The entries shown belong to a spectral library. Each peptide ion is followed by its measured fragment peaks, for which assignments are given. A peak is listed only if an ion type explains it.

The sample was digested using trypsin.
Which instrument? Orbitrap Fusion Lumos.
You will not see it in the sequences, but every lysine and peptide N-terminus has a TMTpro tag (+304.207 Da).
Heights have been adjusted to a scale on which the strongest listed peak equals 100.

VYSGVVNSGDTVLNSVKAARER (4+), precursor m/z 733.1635
305.21,15.8(intact tag)  376.29,22.9(a1)  404.28,100.0(b1)  483.29,3.2(y10(3+))  550.00,22.6(y12(3+))  567.34,13.6(b2)
636.36,9.3(y15(3+))  654.38,12.2(b3)  659.38,7.6(y9-NH3(2+))  674.37,16.7(y16(3+))  711.40,89.5(b4)  810.47,76.2(b5)
815.98,6.9(y12-NH3(2+))  824.49,37.4(y12(2+))  882.01,10.4(y13(2+))  909.54,21.2(b6)  910.52,31.8(y14(2+))  954.03,42.7(y15(2+))
1002.54,31.3(y16-NH3(2+))  1011.05,55.8(y16(2+))  1060.59,23.4(y17(2+))  1138.65,3.4(y19(2+))  1182.14,4.1(y20(2+))  1263.69,8.0(y21(2+))
1282.67,6.1(b10)
ID confidence: firm, 99%

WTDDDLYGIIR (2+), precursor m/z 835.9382
175.12,27.8(y1)  271.18,11.4(y2-NH3)  288.20,8.0(y2)  305.21,16.6(intact tag)  334.18,3.0(internal LYG)  384.26,2.1(y3-NH3)
401.29,3.0(y3)  441.28,4.5(y4-NH3)  447.14,2.0(internal TDDD)  458.31,10.0(y4)  463.30,8.8(a1)  491.29,18.2(b1)
592.34,3.6(b2)  604.35,3.4(y5-NH3)  621.37,7.3(y5)  707.37,10.0(b3)  734.45,100.0(y6)  822.39,11.4(b4)
849.48,57.0(y7)  937.42,39.1(b5)  964.51,50.2(y8)  1050.50,27.1(b6)  1079.53,10.0(y9)  1180.58,27.0(y10)
1213.57,7.2(b7)  1270.59,22.2(b8)  1383.67,5.2(b9)
ID confidence: firm, 99%

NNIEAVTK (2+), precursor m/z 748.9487
228.13,2.7(internal NI)  305.21,23.0(intact tag)  391.26,5.9(a1)  419.26,36.7(b1)  428.21,3.5(internal NIEA)  451.32,56.3(y1)
505.30,9.6(a2)  533.30,67.2(b2)  552.37,95.8(y2)  618.39,39.0(a3)  646.38,56.0(b3)  651.44,51.6(y3)
722.47,60.8(y4)  739.94,14.2(p-H2O(2+))  740.44,48.2(p-NH3(2+))  775.43,88.9(b4)  818.47,12.6(a5)  829.44,8.2(b5-NH3)
833.50,8.9(y5-H2O)  846.46,100.0(b5)  851.51,54.6(y5)  928.51,7.9(b6-NH3)  945.53,92.8(b6)  964.60,20.2(y6)
1028.57,4.7(b7-H2O)  1046.58,34.2(b7)  1078.64,20.7(y7)
ID confidence: firm, 99%